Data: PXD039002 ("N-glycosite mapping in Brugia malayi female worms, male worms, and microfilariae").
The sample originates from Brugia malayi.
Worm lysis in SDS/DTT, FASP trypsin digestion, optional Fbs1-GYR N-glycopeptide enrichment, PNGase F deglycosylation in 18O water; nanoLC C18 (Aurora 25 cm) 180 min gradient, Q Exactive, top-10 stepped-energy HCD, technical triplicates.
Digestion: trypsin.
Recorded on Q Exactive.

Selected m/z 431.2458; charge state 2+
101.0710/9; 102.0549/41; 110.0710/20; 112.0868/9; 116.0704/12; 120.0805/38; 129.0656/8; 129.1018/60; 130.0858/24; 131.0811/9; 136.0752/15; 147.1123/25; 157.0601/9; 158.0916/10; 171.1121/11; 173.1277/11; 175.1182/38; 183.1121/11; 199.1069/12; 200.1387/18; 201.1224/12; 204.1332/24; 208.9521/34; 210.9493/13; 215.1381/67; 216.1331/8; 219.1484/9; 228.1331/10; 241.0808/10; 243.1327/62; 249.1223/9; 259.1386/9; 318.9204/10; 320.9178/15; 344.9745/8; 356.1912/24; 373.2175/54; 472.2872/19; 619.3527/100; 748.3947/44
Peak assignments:
y1 175.1182
y3 373.2175
y4 472.2872
y5 619.3527
y6 748.3947
b2 243.1327
y1-NH3 158.0916
y2-NH3 259.1386
y3-NH3 356.1912
y4-NH3(2+) 228.1331
a2 215.1381
internal PT-CO 171.1121
internal PT 199.1069
immonium E 102.0549
immonium R-NH3 112.0868
immonium F 120.0805
Putative peptide: IEFVPTR
Estimated probability: 99%
Modified residues: none
Share of listed intensity explained: 59%
Stretches of unproven order: P5-T6